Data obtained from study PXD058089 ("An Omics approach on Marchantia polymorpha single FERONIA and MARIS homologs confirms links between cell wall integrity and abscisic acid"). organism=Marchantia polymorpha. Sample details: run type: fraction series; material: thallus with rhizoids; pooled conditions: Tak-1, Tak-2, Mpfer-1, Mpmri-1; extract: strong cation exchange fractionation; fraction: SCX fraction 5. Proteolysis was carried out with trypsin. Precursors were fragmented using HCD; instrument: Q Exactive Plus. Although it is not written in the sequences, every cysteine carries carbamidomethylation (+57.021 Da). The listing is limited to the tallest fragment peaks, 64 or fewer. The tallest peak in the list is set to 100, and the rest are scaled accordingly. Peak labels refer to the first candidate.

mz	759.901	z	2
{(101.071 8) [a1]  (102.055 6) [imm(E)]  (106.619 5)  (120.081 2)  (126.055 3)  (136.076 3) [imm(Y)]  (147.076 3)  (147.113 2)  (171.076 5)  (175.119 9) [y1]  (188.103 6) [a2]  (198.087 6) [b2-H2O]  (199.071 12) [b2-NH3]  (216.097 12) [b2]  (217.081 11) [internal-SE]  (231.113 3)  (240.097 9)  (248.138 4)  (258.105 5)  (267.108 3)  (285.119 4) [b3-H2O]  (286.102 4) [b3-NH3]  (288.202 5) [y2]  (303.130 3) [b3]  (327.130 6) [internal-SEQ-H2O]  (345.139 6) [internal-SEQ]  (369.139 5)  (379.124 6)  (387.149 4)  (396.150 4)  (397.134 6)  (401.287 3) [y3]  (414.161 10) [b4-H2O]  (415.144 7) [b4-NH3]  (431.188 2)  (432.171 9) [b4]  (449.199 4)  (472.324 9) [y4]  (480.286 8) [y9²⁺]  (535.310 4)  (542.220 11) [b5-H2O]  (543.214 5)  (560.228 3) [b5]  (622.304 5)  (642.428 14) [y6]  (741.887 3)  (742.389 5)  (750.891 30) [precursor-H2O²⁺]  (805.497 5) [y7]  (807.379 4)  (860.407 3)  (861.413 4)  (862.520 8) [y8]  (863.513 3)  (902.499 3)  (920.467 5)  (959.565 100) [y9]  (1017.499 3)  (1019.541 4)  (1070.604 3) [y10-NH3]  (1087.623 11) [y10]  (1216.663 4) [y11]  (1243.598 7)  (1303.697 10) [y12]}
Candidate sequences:
- QSSEQPGYGIAILR | 99%
Formula: C66H107N19O22 | Monoisotopic mass: 1517.7838 Da | Intensity explained: 72% | Backbone bonds with an ion: 11 of 13 | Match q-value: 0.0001 | Order not shown by the fragments: Q1-S2, G9-I10